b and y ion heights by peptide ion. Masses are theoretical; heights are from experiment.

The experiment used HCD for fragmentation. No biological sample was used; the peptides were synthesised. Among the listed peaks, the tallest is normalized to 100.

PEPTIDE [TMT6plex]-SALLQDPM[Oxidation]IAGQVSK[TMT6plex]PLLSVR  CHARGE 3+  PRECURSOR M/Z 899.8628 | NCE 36
175.119=12% [y1]
274.187=2% [y2]
317.202=9% [b1]
361.219=4% [y3]
388.239=14% [b2]
501.323=29% [b3]
521.353=2% [y7^2]
564.869=6% [y8^2]
614.407=28% [b4]
678.432=4% [y10^2]
684.440=23% [y6]
706.943=8% [y11^2]
742.466=27% [b5]
799.004=6% [y13^2]
857.493=100% [b6]
872.521=7% [y14^2]
921.048=22% [y15^2]
978.561=1% [y16^2]
1007.574=2% [b15^2]
1041.698=3% [y7]
1099.132=3% [y18^2]
1101.581=6% [b8]
1112.642=2% [b17^2]
1128.730=17% [y8]
1214.665=2% [b9]
1227.799=10% [y9]
1262.235=3% [b20^2]
1355.857=4% [y10]
1412.879=17% [y11]
1483.916=14% [y12]
1597.000=3% [y13]

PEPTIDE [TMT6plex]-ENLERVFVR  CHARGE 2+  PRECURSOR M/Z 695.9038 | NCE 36
175.119=100% [y1]
274.187=5% [y2]
338.716=4% [y5^2]
359.213=23% [b1]
421.256=9% [y3]
436.245=13% [b5^2]
473.256=15% [b2]
485.780=4% [b6^2]
516.801=46% [y8^2]
520.324=17% [y4]
559.314=15% [b7^2]
586.340=16% [b3]
608.848=23% [b8^2]
676.425=20% [y5]
715.382=33% [b4]
805.468=4% [y6]
871.484=8% [b5]
970.552=4% [b6]
1032.595=11% [y8]
1117.620=13% [b7]
1216.689=52% [b8]

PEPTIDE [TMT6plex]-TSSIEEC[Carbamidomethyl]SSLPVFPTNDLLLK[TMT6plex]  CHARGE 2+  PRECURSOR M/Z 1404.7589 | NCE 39
331.218=21% [b1]
376.276=100% [y1]
418.250=27% [b2]
489.360=71% [y2]
505.282=56% [b3]
602.444=39% [y3]
618.366=34% [b4]
715.528=51% [y4]
747.409=53% [b5]
876.451=42% [b6]
1036.482=30% [b7]
1123.514=19% [b8]
1142.698=53% [y8]
1210.546=42% [b9]
1289.767=21% [y9]
1323.630=41% [b10]
1485.888=19% [y11]

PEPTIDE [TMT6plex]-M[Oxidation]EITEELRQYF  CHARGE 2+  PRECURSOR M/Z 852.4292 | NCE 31
166.086=9% [y1]
329.150=13% [y2]
377.206=8% [b1]
506.248=19% [b2]
613.309=10% [y4]
619.332=30% [b3]
624.329=24% [b8^2]
688.358=14% [b9^2]
720.380=11% [b4]
726.393=100% [y5]
849.423=25% [b5]
855.436=33% [y6]
978.465=54% [b6]
984.479=20% [y7]
1085.526=41% [y8]
1091.549=12% [b7]
1198.610=40% [y9]
1327.653=52% [y10]

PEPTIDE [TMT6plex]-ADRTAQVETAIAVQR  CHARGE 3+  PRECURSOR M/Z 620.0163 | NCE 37
175.119=100% [y1]
286.671=18% [b3^2]
301.207=6% [b1]
303.178=12% [y2]
337.195=9% [b4^2]
372.714=9% [b5^2]
402.246=13% [y3]
416.234=23% [b2]
436.743=30% [b6^2]
473.283=43% [y4]
486.277=13% [b7^2]
550.799=36% [b8^2]
572.335=2% [b3]
586.367=29% [y5]
601.322=45% [b9^2]
636.841=89% [b10^2]
657.404=28% [y6]
693.383=40% [b11^2]
721.907=11% [y13^2]
728.901=41% [b12^2]
744.420=3% [b5]
758.452=35% [y7]
778.436=6% [b13^2]
779.421=6% [y14^2]
842.465=6% [b14^2]
887.495=22% [y8]
986.563=11% [y9]
1100.590=2% [b8]
1114.621=3% [y10]
1185.659=3% [y11]
1201.637=1% [b9]
1272.675=3% [b10]
1286.706=2% [y12]

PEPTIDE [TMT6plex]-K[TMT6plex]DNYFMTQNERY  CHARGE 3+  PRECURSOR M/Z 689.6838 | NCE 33
182.081=22% [y1]
294.218=6% [b1^2]
338.182=18% [y2]
351.731=100% [b2^2]
408.753=22% [b3^2]
467.225=4% [y3]
490.284=26% [b4^2]
563.818=43% [b5^2]
581.268=4% [y4]
587.428=6% [b1]
629.339=44% [b6^2]
679.863=18% [b7^2]
709.326=4% [y5]
743.892=10% [b8^2]
800.913=9% [b9^2]
810.374=14% [y6]
865.435=10% [b10^2]
941.415=12% [y7]
1088.483=10% [y8]
1251.546=4% [y9]
1365.589=13% [y10]

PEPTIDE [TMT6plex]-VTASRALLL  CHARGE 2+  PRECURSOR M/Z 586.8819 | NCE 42
132.102=20% [y1]
245.186=42% [y2]
329.239=66% [b1]
372.732=100% [b5^2]
408.250=36% [b6^2]
429.307=3% [y4]
430.286=49% [b2]
464.793=46% [b7^2]
501.323=78% [b3]
521.335=29% [b8^2]
585.408=8% [y5]
588.355=44% [b4]
672.440=12% [y6]
743.477=27% [y7]
744.457=8% [b5]
844.525=81% [y8]

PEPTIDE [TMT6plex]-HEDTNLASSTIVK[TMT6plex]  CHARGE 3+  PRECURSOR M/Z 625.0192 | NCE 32
306.153=2% [b3^2]
356.677=7% [b4^2]
367.229=3% [b1]
376.276=43% [y1]
413.698=83% [b5^2]
470.240=69% [b6^2]
475.344=100% [y2]
496.272=3% [b2]
505.759=30% [b7^2]
549.275=13% [b8^2]
588.428=30% [y3]
611.299=8% [b3]
689.476=16% [y4]
712.346=6% [b4]
776.508=13% [y5]
826.389=33% [b5]
863.540=20% [y6]
934.577=6% [y7]
939.473=13% [b6]
1010.510=11% [b7]
1097.542=4% [b8]
1285.622=1% [b10]

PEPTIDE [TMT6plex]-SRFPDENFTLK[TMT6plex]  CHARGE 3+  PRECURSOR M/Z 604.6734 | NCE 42
237.155=32% [b2^2]
310.690=3% [b3^2]
317.202=6% [b1]
376.276=100% [y1]
416.729=90% [b5^2]
473.303=9% [b2]
481.251=17% [b6^2]
489.360=61% [y2]
538.272=29% [b7^2]
590.407=44% [y3]
611.806=10% [b8^2]
620.372=3% [b3]
662.330=6% [b9^2]
718.872=2% [b10^2]
737.476=12% [y4]
832.451=18% [b5]
851.519=6% [y5]
961.494=6% [b6]
980.561=6% [y6]
1075.537=9% [b7]
1095.588=2% [y7]
1192.641=3% [y8]
1222.605=2% [b8]

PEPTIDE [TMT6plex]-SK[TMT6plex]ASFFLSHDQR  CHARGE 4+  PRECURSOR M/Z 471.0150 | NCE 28
175.119=3% [y1]
278.135=24% [y4^2]
303.178=56% [y2]
321.651=21% [y5^2]
373.252=2% [b3^2]
378.193=6% [y6^2]
416.768=19% [b4^2]
418.204=18% [y3]
451.728=1% [y7^2]
488.619=3% [b9^3]
490.302=84% [b5^2]
526.961=60% [b10^3]
555.263=22% [y4]
563.837=100% [b6^2]
569.647=2% [b11^3]
620.379=34% [b7^2]
642.295=35% [y5]
663.895=27% [b8^2]
755.379=6% [y6]
902.448=1% [y7]

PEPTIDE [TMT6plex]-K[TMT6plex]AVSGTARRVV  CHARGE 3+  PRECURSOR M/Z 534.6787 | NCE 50
118.086=9% [y1]
294.218=100% [b1^2]
329.736=69% [b2^2]
373.256=65% [y3]
379.270=40% [b3^2]
422.786=27% [b4^2]
451.297=40% [b5^2]
501.821=64% [b6^2]
537.340=44% [b7^2]
587.428=24% [b1]
600.394=23% [y5]
615.390=50% [b8^2]
658.465=14% [b2]
845.495=18% [y8]
1015.601=15% [y10]

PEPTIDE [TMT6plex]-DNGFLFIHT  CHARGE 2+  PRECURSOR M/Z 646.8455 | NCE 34
120.066=3% [y1]
257.124=69% [y2]
345.197=53% [b1]
370.208=9% [y3]
459.240=5% [b2]
474.751=8% [y8^2]
516.262=9% [b3]
517.277=4% [y4]
587.316=5% [b8^2]
663.330=37% [b4]
776.414=78% [b5]
777.429=23% [y6]
923.482=100% [b6]
948.494=4% [y8]
1036.567=46% [b7]

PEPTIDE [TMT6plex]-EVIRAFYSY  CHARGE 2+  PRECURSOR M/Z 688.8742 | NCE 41
182.081=43% [y1]
269.113=39% [y2]
359.213=57% [b1]
364.237=45% [b4^2]
399.755=5% [b5^2]
432.177=4% [y3]
458.281=100% [b2]
473.290=12% [b6^2]
554.821=16% [b7^2]
571.365=57% [b3]
598.337=20% [b8^2]
727.466=4% [b4]
798.503=4% [b5]
806.383=12% [y6]
919.467=12% [y7]
945.572=5% [b6]
1018.536=38% [y8]

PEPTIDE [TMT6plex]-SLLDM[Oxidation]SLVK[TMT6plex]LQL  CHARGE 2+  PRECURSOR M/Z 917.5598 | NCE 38
260.160=2% [y2]
317.202=57% [b1]
373.245=1% [y3]
430.286=60% [b2]
543.370=40% [b3]
658.397=100% [b4]
730.502=45% [y4]
731.441=25% [b9^2]
787.983=14% [b10^2]
805.433=4% [b5]
829.571=28% [y5]
852.013=13% [b11^2]
892.465=6% [b6]
942.655=16% [y6]
1005.549=7% [b7]
1029.687=15% [y7]
1104.617=8% [b8]
1176.722=5% [y8]
1291.749=3% [y9]
1404.833=1% [y10]